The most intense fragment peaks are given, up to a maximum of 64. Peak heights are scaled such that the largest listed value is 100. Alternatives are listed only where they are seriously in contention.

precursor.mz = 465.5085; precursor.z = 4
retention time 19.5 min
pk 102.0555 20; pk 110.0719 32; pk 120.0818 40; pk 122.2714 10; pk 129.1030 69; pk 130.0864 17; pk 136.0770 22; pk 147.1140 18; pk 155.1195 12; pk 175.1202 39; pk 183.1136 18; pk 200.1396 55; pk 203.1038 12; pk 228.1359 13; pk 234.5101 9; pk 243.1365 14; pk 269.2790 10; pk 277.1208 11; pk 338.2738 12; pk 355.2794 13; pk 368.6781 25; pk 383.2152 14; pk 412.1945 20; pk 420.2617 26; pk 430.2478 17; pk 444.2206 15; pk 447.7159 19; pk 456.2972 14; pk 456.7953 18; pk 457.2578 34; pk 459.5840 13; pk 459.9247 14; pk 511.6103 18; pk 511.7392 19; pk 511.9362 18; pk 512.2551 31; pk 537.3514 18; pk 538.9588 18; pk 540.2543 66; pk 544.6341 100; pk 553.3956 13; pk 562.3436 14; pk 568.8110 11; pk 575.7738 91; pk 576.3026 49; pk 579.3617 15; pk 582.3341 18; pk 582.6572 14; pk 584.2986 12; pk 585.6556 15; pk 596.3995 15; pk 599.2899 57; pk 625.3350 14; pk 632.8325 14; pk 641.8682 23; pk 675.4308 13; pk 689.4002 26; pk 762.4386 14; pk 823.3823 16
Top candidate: NLVRLIAGGAASHSEHAR
Chance of being right: 0.99
Other possibilities: none found
PTMs: none
Elemental formula: C78H131N29O24
Calculated monoisotopic mass: 1857.9922 Da
Bonds covered: 14 of 17
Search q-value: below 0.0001
Protein match: Carbon monoxide dehydrogenase (DEACI_1305, A0A8S0WZ83)
Protein's organism: Acididesulfobacillus acetoxydans
Fragment annotation: 102.0555 = imm(E), 110.0719 = imm(H), 175.1202 = y1, 200.1396 = a2, 228.1359 = b2, 368.6781 = y6²⁺, 383.2152 = y3, 412.1945 = y7²⁺, 447.7159 = y8²⁺, 511.6103 = y15³⁺, 511.7392 = y10²⁺, 512.2551 = y4, 540.2543 = y11²⁺, 544.6341 = y16³⁺, 562.3436 = b12²⁺, 575.7738 = y12²⁺, 579.3617 = b5-NH3, 582.3341 = y17³⁺, 596.3995 = b5, 599.2899 = y5, 823.3823 = y7

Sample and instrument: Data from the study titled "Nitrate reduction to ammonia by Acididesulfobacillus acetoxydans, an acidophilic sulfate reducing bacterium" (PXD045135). Organism(s): Acididesulfobacillus acetoxydans. The sample: strain: DSM 29876; material: cells; medium: anoxic basal medium with glycerol and yeast extract; time: mid-exponential phase; treatment: sulfate as electron acceptor (20 mM sulfate). The sample was digested using trypsin. The peptide ions were fragmented by HCD; the mass spectrometer was Orbitrap Exploris 480.